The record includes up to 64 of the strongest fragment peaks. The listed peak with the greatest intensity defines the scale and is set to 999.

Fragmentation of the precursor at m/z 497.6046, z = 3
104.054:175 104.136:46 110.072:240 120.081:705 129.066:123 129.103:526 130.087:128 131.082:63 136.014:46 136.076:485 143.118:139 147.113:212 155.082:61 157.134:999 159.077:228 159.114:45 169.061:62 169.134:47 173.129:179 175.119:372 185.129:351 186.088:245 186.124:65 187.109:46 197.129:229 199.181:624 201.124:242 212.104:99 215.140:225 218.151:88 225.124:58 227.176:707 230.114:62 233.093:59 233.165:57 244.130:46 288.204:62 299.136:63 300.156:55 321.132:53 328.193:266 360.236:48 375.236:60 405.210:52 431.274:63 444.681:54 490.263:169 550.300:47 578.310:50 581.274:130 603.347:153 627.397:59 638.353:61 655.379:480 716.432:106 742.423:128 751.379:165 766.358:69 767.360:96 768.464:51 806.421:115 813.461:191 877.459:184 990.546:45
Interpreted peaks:
y(1) +R 175.119
y(2) +K[+57.0215] 360.236
y(3) +A 431.274
y(4) +M[+15.9949] 578.310
y(6) +DI 806.421
y(7) +A 877.459
y(8) +L 990.546
b(2) +AI 185.129
y(5)-CH4SO 627.397
y(6)-CH4SO 742.423
y(7)-CH4SO 813.461
a(2) 157.134
int(TGA-H2O) 212.104
int(TGA) 230.114
int(LAD) 300.156
immonium M 104.054
Best candidate: AITGASLADIM[+15.9949]AK[+57.0215]R
ID confidence: medium, 75%
Next best: another sequence or form (very low, 25%)
Neutral mass: 1489.792 Da

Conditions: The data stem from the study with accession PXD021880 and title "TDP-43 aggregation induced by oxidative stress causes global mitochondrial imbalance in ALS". Sample: Mus musculus. The proteins were cleaved with trypsin. These spectra were measured on Q Exactive HF. Note that fragments of known charge are reported as if singly charged.